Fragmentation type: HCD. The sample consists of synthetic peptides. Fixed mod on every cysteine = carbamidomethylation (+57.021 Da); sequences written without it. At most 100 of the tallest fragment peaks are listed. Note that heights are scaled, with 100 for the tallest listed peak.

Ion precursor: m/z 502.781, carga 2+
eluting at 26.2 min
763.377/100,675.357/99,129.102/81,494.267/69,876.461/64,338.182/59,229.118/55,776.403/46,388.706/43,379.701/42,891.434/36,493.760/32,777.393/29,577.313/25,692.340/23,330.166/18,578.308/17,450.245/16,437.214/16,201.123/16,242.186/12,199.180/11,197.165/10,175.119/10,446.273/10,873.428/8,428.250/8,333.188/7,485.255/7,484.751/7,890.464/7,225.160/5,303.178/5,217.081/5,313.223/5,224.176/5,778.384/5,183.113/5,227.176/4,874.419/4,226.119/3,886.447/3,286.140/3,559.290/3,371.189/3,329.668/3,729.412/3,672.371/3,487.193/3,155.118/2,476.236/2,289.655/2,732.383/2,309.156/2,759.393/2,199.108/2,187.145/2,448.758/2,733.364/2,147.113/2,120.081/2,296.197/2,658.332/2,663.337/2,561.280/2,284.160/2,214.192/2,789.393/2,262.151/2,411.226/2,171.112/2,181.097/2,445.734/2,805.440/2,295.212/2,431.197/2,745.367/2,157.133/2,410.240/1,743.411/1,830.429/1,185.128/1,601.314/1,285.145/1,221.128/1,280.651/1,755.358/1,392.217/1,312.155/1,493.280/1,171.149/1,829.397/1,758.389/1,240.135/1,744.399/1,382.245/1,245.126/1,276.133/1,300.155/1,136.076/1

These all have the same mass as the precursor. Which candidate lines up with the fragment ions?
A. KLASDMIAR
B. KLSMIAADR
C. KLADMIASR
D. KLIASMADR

Pick C, KLADMIASR. The b and y ions that match come to 8 for A, 5 for B, 14 for C and 5 for D.

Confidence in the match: very strong
Annotated peaks: 175.119: y1; 214.192: a2; 224.176: b2-H2O; 225.160: b2-NH3; 242.186: b2; 245.126: y2-NH3; 262.151: y2; 295.212: b3-H2O; 296.197: b3-NH3; 300.155: internal LAD; 313.223: b3; 333.188: y3; 410.240: b4-H2O; 411.226: b4-NH3; 428.250: b4; 431.197: internal LADM; 446.273: y4; 494.267: prec-NH3 2+; 559.290: b5; 577.313: y5; 672.371: b6; 692.340: y6; 743.411: b7; 745.367: y7-H2O; 763.377: y7; 876.461: y8